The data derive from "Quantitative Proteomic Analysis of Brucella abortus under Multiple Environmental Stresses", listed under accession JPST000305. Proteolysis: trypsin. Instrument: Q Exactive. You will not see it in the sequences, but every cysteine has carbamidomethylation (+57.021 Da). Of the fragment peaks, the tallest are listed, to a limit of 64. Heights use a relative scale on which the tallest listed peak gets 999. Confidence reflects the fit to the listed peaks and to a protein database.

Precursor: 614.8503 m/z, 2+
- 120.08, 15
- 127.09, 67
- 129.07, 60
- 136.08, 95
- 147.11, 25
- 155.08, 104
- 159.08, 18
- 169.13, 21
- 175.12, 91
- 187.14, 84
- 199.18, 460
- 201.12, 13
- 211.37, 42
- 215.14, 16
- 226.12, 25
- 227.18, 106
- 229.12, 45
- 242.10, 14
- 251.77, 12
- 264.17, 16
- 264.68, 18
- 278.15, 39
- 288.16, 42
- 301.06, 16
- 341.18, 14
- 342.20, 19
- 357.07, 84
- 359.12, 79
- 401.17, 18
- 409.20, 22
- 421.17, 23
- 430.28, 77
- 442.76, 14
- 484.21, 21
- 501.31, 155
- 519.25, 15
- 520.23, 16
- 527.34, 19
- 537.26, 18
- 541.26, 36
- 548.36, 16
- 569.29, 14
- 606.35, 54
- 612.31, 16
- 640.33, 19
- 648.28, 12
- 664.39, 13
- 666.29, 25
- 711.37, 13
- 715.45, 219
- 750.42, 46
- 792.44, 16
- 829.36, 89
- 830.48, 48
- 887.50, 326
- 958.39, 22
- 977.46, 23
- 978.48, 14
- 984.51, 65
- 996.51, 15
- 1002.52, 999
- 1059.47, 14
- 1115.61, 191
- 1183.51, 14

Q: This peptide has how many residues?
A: A total of 12 residues.

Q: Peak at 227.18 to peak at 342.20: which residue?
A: The difference is 115.02, which corresponds to aspartate (D), residue mass 115.03.

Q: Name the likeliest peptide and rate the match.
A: ILDGDTLAAALR - 0.99

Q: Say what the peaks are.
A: 175.12 (y1) | 187.14 (internal TL-CO) | 199.18 (a2) | 201.12 (internal LD-CO) | 215.14 (internal TL) | 227.18 (b2) | 229.12 (internal LD) | 342.20 (b3) | 401.17 (internal LDGD) | 430.28 (y4) | 501.31 (y5) | 715.45 (y7) | 830.48 (y8) | 887.50 (y9) | 984.51 (y10-H2O) | 1002.52 (y10) | 1115.61 (y11)
Likely also present: GPVSAEVAATEYEQMMK, 3+, precursor 614.29. Ions: 147.11 (y1) | 155.08 (b2) | 278.15 (y2) | 341.18 (b4) | 409.20 (y3) | 537.26 (y4) | 541.26 (b6) | 640.33 (b7) | 666.29 (y5) | 711.37 (b8) | 829.36 (y6)